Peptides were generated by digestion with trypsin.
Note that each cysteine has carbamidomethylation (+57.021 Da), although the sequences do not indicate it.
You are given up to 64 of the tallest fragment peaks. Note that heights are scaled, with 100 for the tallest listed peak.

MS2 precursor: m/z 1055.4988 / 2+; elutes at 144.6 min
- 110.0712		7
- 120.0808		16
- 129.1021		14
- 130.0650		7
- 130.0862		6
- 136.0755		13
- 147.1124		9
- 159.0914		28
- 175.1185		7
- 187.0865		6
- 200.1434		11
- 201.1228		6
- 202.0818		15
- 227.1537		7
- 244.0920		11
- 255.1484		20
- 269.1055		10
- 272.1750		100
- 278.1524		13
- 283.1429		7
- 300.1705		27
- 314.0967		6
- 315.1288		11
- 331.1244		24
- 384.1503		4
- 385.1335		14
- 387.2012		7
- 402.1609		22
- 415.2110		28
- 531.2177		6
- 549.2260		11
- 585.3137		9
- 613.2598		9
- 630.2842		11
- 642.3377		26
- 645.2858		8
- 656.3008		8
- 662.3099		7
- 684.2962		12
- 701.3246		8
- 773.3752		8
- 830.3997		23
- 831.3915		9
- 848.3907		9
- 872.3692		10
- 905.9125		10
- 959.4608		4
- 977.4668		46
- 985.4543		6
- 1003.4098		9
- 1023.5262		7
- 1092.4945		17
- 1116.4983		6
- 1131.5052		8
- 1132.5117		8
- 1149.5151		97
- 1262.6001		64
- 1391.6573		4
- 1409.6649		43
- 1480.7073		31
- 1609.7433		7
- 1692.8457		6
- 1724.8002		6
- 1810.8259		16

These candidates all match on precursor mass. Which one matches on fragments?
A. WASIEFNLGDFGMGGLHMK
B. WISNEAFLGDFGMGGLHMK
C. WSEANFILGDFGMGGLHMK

Answer: B

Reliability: 99%
Marked peaks: 147.1124 = y1 | 278.1524 = y2 | 415.2110 = y3 | 585.3137 = y5 | 642.3377 = y6 | 773.3752 = y7 | 830.3997 = y8 | 977.4668 = y9 | 1092.4945 = y10 | 1149.5151 = y11 | 1262.6001 = y12 | 1409.6649 = y13 | 1480.7073 = y14 | 1609.7433 = y15 | 1810.8259 = y17 | 905.9125 = y17 2+ | 300.1705 = b2 | 387.2012 = b3 | 630.2842 = b5 | 701.3246 = b6 | 848.3907 = b7 | 129.1021 = y1-H2O | 130.0862 = y1-NH3 | 1131.5052 = y11-H2O | 1391.6573 = y13-H2O | 613.2598 = b5-NH3 | 684.2962 = b6-NH3 | 1116.4983 = b10-NH3 | 272.1750 = a2 | 201.1228 = int. IS | 202.0818 = int. SN | 244.0920 = int. NE | 269.1055 = int. HM | 315.1288 = int. NEA | 331.1244 = int. SNE | 402.1609 = int. SNEA | 110.0712 = immonium H | 120.0808 = immonium F | 159.0914 = immonium W | 1132.5117 = y11-H2O iso1